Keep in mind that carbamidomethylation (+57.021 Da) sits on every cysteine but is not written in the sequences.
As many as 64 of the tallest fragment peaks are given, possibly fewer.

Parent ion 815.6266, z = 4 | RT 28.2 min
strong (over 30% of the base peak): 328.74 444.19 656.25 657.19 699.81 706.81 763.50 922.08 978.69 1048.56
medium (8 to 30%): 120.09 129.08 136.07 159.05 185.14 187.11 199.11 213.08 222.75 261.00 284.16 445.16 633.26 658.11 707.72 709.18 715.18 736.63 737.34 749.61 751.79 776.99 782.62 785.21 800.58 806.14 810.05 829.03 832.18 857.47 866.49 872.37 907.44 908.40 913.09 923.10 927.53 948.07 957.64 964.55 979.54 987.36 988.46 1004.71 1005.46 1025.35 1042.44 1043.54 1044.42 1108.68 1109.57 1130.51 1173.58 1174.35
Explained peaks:
y(4): 444.19
y(4)++: 222.75
y(6): 656.25
y(6)++: 328.74
y(7): 785.21
y(8): 872.37
y(9): 987.36
y(10): 1044.42
y(11): 1173.58
b(11)++: 633.26
b(12)++: 706.81
b(13)++: 763.50
b(14)++: 829.03
b(15)++: 857.47
b(16)++: 922.08
b(17)++: 978.69
b(19)++: 1108.68
b(3)-H2O: 284.16
b(16)-H2O++: 913.09
immonium F: 120.09
immonium Y: 136.07
y(4) isotope: 445.16
Hits:
1. LSTLGPHYHQMFIMGELMEGDSEPDPTAR (prob. 99%)
Mods: none; Elemental formula: C141H215N37O46S3; Intensity explained: 50%; Cleavages seen: 14 of 28; From protein: Integrator complex subunit 5 (omd, Q9VFS6); Residues: 959-987

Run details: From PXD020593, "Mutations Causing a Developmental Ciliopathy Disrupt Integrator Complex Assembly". The study's record names Drosophila melanogaster and Homo sapiens. Protein digestion was performed with trypsin. These spectra were measured on Orbitrap Fusion. Low-resolution MS/MS; allow 0.5 m/z on fragment masses.